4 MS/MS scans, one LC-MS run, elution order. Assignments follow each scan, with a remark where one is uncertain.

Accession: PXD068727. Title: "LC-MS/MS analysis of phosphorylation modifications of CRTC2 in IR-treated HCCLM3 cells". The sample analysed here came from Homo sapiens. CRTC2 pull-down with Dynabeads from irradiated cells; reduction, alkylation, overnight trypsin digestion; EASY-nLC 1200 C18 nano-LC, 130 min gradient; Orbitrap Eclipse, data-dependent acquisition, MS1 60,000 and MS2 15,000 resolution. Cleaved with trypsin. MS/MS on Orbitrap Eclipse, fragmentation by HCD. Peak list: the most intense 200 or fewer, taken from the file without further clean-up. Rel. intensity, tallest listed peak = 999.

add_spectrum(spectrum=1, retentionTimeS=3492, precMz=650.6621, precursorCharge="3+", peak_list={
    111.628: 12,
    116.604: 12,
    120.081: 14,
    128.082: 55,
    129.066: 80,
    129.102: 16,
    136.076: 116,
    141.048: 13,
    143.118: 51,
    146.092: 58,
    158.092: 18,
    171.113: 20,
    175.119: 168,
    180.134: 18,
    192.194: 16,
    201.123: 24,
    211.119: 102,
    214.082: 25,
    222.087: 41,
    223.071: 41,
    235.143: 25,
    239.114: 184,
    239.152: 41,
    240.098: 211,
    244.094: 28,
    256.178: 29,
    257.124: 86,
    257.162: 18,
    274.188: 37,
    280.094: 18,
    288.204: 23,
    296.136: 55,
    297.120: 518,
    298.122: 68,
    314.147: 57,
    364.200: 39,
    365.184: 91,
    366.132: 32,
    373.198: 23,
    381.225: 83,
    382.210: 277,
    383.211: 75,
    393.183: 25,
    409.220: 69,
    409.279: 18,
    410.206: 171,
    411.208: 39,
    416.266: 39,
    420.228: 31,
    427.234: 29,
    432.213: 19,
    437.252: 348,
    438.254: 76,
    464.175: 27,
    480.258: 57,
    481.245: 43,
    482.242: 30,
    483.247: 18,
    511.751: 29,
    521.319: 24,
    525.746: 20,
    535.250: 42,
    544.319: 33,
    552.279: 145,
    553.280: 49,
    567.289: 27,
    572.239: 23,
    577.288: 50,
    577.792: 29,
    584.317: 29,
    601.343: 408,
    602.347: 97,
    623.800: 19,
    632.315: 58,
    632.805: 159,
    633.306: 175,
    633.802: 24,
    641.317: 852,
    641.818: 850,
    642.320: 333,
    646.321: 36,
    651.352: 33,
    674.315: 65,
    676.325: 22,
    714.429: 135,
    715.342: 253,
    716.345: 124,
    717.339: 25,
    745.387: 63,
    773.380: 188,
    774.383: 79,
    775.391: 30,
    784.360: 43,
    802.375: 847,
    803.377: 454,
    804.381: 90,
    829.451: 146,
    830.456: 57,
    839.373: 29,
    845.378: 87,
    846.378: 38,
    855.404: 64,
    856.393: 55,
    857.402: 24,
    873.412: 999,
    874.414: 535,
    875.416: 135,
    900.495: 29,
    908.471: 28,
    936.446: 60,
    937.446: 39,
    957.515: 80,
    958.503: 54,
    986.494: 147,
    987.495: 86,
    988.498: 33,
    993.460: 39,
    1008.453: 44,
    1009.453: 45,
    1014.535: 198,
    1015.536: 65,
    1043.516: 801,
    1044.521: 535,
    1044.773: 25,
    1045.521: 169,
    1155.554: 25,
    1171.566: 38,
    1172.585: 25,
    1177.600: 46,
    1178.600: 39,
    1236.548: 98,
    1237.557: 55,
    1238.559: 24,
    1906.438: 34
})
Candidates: {"VRPC(+119.00)VVYGGADIGQQIR": 0.85}
Calculated mass: 1948.9611 Da; Bond coverage: 13 of 16
Fragment matches: b(2)-NH3 2+ 120.081, imm. Y 136.076, y(1)-NH3 158.092, y(1) 175.119, b(2)-NH3 239.152, b(2) 256.178, y(2) 288.204, y(3) 416.266, b(9) 2+ 525.746, y(4) 544.319, y(5)-NH3 584.317, y(5) 601.343, y(5) M+1 602.347, a(5) 646.321, b(5) 674.315, y(6) 714.429, a(6) 745.387, b(6) 773.380, b(6) M+1 774.383, b(6) M+2 775.391, y(7) 829.451, y(7) M+1 830.456, y(8) 900.495, b(7) 936.446, b(7) M+1 937.446, y(9) 957.515, b(8) 993.460, y(10) 1014.535, y(10) M+1 1015.536, y(11) 1177.600, y(11) M+1 1178.600, b(11) 1236.548, b(11) M+1 1237.557, b(11) M+2 1238.559

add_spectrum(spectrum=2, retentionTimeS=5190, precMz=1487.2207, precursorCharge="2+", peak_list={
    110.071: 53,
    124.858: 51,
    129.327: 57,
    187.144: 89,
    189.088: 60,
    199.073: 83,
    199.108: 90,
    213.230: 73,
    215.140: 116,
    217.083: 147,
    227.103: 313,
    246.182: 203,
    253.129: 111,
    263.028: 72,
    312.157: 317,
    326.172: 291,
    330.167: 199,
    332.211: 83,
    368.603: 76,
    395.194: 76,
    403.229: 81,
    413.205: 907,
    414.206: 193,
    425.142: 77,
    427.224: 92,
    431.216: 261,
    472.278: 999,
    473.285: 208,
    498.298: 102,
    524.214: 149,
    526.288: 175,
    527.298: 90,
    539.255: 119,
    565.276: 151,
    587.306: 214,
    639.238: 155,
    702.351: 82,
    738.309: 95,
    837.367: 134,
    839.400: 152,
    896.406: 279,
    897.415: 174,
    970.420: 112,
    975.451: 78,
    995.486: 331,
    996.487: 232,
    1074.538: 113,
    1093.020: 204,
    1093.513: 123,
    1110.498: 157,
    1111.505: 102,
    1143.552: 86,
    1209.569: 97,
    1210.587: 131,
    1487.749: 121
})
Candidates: {"DTLM(+15.99)ISRTPEVTC(+57.02)VVVDVSHEDPEVK isolated at M+2": 0.60}
Fragment matches: imm. H 110.071, a(2) 189.088, b(2)-H2O 199.073, b(2) 217.083, y(2) 246.182, b(3)-H2O 312.157, PEV internal 326.172, b(3) 330.167, b(4)-CH4SO 413.205, b(4)-CH4SO M+1 414.206, TPEV internal 427.224, y(4) 472.278, y(4) M+1 473.285, b(5)-CH4SO 526.288, y(5) 587.306

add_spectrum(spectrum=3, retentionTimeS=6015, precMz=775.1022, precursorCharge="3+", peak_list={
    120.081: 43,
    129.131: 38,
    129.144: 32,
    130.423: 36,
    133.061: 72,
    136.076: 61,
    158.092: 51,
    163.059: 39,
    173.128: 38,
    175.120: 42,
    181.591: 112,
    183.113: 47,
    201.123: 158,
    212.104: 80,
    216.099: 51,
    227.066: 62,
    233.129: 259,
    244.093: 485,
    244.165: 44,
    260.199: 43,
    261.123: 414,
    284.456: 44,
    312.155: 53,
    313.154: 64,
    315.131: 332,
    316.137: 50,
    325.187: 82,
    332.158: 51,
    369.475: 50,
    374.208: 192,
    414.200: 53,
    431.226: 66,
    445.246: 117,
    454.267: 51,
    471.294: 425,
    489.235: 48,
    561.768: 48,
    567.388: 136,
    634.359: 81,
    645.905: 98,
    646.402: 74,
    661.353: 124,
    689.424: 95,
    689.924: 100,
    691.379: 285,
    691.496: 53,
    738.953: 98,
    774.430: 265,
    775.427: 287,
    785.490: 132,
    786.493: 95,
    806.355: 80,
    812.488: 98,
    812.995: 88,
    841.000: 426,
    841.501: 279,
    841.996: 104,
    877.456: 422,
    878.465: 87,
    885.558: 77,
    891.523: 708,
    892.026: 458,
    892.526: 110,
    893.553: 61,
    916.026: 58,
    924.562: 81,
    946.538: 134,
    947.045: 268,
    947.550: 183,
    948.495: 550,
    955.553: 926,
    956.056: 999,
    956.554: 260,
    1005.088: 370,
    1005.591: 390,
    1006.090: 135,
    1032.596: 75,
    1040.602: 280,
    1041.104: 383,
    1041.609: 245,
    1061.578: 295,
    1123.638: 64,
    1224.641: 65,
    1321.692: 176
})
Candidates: {"DQAVQTGFVSPIRPLGLQLGAR": 0.99}
Calculated mass: 2322.2808 Da; Bond coverage: 11 of 21; Species: Homo sapiens
Fragment matches: imm. F 120.081, y(1)-NH3 158.092, y(1) 175.120, a(2) 216.099, b(2)-NH3 227.066, b(2) 244.093, b(3) 315.131, b(3) M+1 316.137, b(4) 414.200, y(12) 2+ 645.905, y(12) 2+ M+1 646.402, y(13) 2+ 689.424, y(13) 2+ M+1 689.924, y(14) 2+ 738.953, y(15) 2+ 812.488, y(15) 2+ M+1 812.995, y(16) 2+ 841.000, y(16) 2+ M+1 841.501, y(16) 2+ M+2 841.996, y(17) 2+ 891.523, y(17) 2+ M+1 892.026, y(17) 2+ M+2 892.526, y(9) 924.562, y(18)-NH3 2+ 947.045, y(18)-NH3 2+ M+1 947.550, y(18) 2+ 955.553, y(18) 2+ M+1 956.056, y(18) 2+ M+2 956.554, y(19) 2+ 1005.088, y(19) 2+ M+1 1005.591, y(19) 2+ M+2 1006.090, y(20) 2+ 1040.602, y(20) 2+ M+1 1041.104, y(20) 2+ M+2 1041.609

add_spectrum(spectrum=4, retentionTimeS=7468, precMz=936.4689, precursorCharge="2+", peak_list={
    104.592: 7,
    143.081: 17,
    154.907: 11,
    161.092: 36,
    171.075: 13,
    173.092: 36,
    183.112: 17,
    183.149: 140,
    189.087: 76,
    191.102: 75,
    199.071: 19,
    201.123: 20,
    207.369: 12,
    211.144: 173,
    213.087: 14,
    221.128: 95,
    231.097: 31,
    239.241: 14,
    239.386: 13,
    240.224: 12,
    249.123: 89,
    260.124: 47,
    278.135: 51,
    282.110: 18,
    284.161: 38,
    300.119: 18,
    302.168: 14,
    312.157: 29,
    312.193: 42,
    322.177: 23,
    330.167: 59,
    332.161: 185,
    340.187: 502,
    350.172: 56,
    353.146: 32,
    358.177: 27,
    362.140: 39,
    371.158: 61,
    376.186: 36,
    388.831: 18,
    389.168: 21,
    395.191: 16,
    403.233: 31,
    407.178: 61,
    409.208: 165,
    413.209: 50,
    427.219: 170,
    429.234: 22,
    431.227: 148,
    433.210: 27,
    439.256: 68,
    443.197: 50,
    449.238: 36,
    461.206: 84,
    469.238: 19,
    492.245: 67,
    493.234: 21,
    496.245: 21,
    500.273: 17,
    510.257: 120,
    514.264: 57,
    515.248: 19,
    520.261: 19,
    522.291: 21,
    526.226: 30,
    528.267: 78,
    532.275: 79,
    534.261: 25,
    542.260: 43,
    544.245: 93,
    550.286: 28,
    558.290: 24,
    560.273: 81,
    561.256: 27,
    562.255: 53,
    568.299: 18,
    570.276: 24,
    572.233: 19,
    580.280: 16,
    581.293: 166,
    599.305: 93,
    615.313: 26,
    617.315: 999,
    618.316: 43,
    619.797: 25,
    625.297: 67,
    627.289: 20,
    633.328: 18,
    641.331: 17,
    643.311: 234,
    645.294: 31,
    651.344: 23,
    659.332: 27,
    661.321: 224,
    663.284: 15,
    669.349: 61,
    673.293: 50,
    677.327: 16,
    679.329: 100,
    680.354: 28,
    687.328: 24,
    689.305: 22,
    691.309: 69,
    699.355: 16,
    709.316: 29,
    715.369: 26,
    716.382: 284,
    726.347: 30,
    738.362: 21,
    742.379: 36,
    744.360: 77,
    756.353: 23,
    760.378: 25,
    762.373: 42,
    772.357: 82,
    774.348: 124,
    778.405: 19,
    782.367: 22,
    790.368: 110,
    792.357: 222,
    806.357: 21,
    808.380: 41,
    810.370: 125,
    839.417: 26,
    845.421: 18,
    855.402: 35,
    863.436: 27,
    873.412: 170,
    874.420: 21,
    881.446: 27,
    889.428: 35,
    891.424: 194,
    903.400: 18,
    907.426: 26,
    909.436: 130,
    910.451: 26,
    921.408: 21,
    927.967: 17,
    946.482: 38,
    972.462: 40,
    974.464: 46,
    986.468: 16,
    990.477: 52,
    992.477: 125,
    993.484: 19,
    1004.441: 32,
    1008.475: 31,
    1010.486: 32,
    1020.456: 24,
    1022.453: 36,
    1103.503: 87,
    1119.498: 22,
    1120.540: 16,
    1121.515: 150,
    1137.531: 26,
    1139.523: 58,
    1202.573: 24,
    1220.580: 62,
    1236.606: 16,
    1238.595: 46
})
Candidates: no reliable match